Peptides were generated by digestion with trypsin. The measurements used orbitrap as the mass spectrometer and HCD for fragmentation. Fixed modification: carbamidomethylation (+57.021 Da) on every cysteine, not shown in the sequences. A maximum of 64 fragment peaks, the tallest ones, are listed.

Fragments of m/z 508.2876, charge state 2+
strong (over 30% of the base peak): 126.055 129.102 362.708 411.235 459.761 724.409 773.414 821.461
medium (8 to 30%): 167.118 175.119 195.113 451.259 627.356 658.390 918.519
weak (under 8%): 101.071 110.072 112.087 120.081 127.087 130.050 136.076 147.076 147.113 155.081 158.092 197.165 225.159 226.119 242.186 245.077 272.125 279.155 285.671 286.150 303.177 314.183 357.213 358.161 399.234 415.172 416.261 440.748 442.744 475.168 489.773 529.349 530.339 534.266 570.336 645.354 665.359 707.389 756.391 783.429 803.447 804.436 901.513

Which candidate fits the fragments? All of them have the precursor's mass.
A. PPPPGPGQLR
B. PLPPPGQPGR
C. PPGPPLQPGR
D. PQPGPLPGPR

Option A.

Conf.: confident, 98%
What each peak is: imm Q 101.071 | imm R-NH3 112.087 | PG-CO internal 127.087 | PG internal 155.081 | y1-NH3 158.092 | a2 167.118 | y1 175.119 | b2 195.113 | y5(2+) 285.671 | y6(2+) 314.183 | y7(2+) 362.708 | y3-NH3 399.234 | y8(2+) 411.235 | y3 416.261 | y9(2+) 459.761 | PPGPGQ internal 534.266 | y5 570.336 | y6 627.356 | y7-NH3 707.389 | y7 724.409 | y8-NH3 804.436 | y8 821.461 | y9 918.519